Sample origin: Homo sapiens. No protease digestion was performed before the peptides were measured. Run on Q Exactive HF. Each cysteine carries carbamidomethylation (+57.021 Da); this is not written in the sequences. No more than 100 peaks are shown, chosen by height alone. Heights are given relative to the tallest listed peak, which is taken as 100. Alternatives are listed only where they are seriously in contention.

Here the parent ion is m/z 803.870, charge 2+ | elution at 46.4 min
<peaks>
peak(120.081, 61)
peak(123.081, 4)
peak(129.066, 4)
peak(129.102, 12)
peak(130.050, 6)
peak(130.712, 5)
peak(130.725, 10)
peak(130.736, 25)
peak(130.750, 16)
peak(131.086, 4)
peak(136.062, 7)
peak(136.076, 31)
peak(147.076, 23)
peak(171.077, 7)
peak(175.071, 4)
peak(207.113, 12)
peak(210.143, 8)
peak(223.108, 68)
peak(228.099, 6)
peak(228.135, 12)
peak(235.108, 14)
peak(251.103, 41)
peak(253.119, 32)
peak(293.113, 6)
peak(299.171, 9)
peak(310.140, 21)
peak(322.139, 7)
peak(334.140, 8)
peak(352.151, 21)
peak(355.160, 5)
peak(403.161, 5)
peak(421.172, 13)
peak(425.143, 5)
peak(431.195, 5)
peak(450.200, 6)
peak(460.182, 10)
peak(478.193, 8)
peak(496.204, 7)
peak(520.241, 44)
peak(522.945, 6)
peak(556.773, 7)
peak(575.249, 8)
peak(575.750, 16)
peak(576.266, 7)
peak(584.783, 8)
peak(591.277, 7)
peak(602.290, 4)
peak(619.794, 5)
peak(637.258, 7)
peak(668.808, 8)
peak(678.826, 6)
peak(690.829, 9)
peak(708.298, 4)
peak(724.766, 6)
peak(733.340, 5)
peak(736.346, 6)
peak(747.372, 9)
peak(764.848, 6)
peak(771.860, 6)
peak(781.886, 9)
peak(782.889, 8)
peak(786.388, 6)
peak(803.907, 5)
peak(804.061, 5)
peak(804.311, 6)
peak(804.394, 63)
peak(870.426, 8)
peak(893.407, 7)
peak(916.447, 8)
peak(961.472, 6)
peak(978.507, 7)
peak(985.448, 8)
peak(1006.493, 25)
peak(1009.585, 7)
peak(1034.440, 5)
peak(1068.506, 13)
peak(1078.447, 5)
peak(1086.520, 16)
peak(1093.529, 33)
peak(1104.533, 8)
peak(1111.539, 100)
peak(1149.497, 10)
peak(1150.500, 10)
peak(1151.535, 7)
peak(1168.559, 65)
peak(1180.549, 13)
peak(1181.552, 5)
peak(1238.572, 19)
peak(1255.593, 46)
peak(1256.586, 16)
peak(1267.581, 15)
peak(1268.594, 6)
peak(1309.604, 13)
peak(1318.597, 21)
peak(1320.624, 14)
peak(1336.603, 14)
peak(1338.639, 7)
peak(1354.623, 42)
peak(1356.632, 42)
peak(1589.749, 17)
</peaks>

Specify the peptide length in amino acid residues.
16 amino acid residues.

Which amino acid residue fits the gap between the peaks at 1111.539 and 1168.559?
Observed 57.020, residue mass 57.021, matched to glycine (G).

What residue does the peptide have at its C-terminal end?
S (serine).

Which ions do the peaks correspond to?
253.119 -> y2 +FS, 870.426 -> y8, 1111.539 -> y11 +PGS, 1168.559 -> y12 +G, 584.783 -> y12 2+, 1255.593 -> y13 +S, 1356.632 -> y14 +T, 678.826 -> y14 2+, 251.103 -> b2 +SY, 352.151 -> b3 +T, 496.204 -> b5 +SG, 893.407 -> b9, 1006.493 -> b10 +I, 1093.529 -> b11 +S, 1180.549 -> b12 +S, 1267.581 -> b13 +S, 1354.623 -> b14 +S, 235.108 -> y2-H2O, 322.139 -> y3-H2O, 1151.535 -> y12-NH3, 576.266 -> y12-NH3 2+, 1238.572 -> y13-NH3, 619.794 -> y13-NH3 2+, 1338.639 -> y14-H2O, 334.140 -> b3-H2O, 421.172 -> b4-H2O, 478.193 -> b5-H2O, 575.249 -> b6-H2O, 1336.603 -> b14-H2O, 668.808 -> b14-H2O 2+, 223.108 -> a2, 978.507 -> a10, 147.076 -> SS-CO internal, 175.071 -> SS internal, 120.081 -> F immonium, 136.076 -> Y immonium, 1181.552 -> b12 isotope, 1256.586 -> y13 isotope, 1268.594 -> b13 isotope

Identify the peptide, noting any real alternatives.
SYTSGPGSRISSSSFS
Estimated confidence: 0.99
Other possibilities: none

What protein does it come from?
Keratin, type II cytoskeletal 8 (KRT8, P05787), residues 24 to 39.